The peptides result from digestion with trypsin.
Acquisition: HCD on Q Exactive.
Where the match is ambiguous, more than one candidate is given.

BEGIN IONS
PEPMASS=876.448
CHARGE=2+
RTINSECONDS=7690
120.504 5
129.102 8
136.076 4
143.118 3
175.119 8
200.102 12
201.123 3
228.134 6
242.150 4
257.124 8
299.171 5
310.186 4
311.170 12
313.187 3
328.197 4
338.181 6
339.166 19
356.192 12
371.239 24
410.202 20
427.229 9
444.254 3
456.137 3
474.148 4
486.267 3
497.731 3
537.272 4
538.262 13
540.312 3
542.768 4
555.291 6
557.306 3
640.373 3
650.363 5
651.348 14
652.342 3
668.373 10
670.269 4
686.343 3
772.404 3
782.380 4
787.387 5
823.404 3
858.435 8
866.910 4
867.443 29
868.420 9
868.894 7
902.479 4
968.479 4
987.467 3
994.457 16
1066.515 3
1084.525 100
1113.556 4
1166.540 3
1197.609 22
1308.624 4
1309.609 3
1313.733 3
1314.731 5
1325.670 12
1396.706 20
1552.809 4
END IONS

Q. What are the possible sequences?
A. QAGVAQLPEATEADPVR
Estimated probability: 0.99

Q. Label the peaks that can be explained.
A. y10 (1084.525), precursor-H2O 2+ (867.443), y3 (371.239), y11 (1197.609), b5-NH3 (410.202), y13 (1396.706), b4-NH3 (339.166), b7-NH3 (651.348), b6-NH3 (538.262), y12 (1325.670), b2 (200.102), b4 (356.192), b7 (668.373), b5 (427.229), y1 (175.119), b3 (257.124), y8 (858.435), b4-H2O (338.181), b6 (555.291), internal-AGV (228.134), y7 (787.387), b7-H2O (650.363), internal-VAQ (299.171), internal-QL (242.150), a4 (328.197), b6-H2O (537.272), y15 (1552.809), y10 2+ (542.768), a7 (640.373), y5 (557.306), y4 (486.267), y6 (686.343), y10-H2O (1066.515), internal-AQL (313.187), y9 (987.467)

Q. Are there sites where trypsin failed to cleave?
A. Count: 0.